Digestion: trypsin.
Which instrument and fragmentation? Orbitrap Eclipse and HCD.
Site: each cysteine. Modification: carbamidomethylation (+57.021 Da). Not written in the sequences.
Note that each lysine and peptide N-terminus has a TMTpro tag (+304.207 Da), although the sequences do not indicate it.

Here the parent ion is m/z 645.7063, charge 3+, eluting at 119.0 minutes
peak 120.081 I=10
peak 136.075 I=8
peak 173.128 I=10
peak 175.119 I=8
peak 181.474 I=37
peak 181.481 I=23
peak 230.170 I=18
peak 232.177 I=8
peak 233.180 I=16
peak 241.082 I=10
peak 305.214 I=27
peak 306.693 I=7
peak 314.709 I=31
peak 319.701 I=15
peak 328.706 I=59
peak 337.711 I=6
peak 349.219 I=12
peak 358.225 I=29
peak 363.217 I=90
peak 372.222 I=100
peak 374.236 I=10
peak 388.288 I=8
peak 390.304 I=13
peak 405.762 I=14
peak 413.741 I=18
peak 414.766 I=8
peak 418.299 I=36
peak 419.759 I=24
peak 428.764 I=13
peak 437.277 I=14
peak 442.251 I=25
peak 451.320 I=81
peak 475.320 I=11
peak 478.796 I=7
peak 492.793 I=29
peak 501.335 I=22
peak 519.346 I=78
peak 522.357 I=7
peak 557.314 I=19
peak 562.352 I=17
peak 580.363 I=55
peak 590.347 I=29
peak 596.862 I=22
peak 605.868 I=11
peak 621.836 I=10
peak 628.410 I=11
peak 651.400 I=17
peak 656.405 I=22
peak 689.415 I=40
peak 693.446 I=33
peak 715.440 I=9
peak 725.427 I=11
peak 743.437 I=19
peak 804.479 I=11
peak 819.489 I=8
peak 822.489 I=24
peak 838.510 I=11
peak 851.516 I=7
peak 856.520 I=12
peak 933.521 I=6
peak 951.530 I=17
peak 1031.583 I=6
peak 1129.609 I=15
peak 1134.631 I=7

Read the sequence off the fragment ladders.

The precursor at m/z 645.7063 with charge 3+ has a neutral mass of 1934.097 Da.

y ions in order from the C-terminus, measured from water plus a proton (19.018):
y1 451.320: +432.302 = K(+304.21)
y2 580.363: +129.043 = E
y3 693.446: +113.083 = L/I
y4 822.489: +129.043 = E
y5 951.530: +129.041 = E
Last y ion to whole peptide (MH+): 983.57 = a stretch that the mass alone does not identify

b series read N-terminus first; origin at a proton (1.007):
b1 418.299: +417.292 = L/I with the terminal +304.21
b2 519.346: +101.047 = T
b3 656.405: +137.059 = H
b4 743.437: +87.032 = S
b5 856.520: +113.083 = L/I

b 856.520 plus y 951.530 differs from the neutral mass plus two protons by 128.06 = Q

The spectrum matches LTHSLQEELEK, whose calculated mass is 1934.097 Da. Caveat: nothing in these steps tells L from I.

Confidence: 0.99
Identified fragments: 451.320 y1, 580.363 y2, 693.446 y3, 822.489 y4, 951.530 y5, 418.299 b1, 519.346 b2, 656.405 b3, 328.706 b3²⁺, 743.437 b4, 372.222 b4²⁺, 856.520 b5, 428.764 b5²⁺, 492.793 b6²⁺, 557.314 b7²⁺, 621.836 b8²⁺, 562.352 y2-H2O, 804.479 y4-H2O, 933.521 y5-H2O, 501.335 b2-H2O, 319.701 b3-H2O²⁺, 725.427 b4-H2O, 363.217 b4-H2O²⁺, 838.510 b5-H2O, 419.759 b5-H2O²⁺, 390.304 a1, 628.410 a3, 715.440 a4, 305.214 intact tag